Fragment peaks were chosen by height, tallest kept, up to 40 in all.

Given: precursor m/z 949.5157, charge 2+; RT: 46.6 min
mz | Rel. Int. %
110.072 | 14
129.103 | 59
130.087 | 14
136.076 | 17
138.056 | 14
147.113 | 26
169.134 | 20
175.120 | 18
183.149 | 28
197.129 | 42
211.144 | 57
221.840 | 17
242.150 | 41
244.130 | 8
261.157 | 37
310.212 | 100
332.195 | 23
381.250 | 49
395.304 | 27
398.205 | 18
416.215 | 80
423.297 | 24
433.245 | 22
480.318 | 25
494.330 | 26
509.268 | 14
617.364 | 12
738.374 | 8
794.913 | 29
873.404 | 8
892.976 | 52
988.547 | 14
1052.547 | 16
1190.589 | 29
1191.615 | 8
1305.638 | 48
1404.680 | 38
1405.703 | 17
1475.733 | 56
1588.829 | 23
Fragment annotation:
| m/z | ion |
|---|---|
| 147.113 | y1 +K |
| 261.157 | y2 +N |
| 332.195 | y3 +A |
| 433.245 | y4 +T |
| 617.364 | y6 +LA |
| 988.547 | y9 +KN(deam)Q |
| 1190.589 | y11 +SD |
| 1305.638 | y12 +D |
| 1404.680 | y13 +V |
| 1475.733 | y14 +A |
| 738.374 | y14++ |
| 1588.829 | y15 +I |
| 794.913 | y15++ |
| 892.976 | y17++ +PV |
| 211.144 | b2 +IP |
| 310.212 | b3 +V |
| 423.297 | b4 +I |
| 494.330 | b5 +A |
| 129.103 | y1-H2O |
| 130.087 | y1-NH3 |
| 244.130 | y2-NH3 |
| 416.215 | y4-NH3 |
| 183.149 | a2 |
| 395.304 | a4 |
| 169.134 | internal PV-CO |
| 197.129 | internal PV |
| 242.150 | internal QL |
| 381.250 | internal PVIA |
| 480.318 | internal PVIAV |
Best candidate: IPVIAVDSDKN(deam)QLATANK
Estimated confidence: 0.55
Lower-ranked matches: IPVIAVDSDKNQ(deam)LATANK, probability 0.45
These differ only in where the modification sits.
Protein match: Peroxisomal bifunctional enzyme (EHHADH, Q08426)

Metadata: Source organism: Homo sapiens. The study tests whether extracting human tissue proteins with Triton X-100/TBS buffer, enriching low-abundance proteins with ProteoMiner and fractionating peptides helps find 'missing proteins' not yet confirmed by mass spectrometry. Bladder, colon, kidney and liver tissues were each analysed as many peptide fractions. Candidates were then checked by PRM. Conditions of this sample: material: liver tissue; method: LC-MS/MS, Q Exactive HF. enzyme=trypsin. Fragment ions were generated by HCD.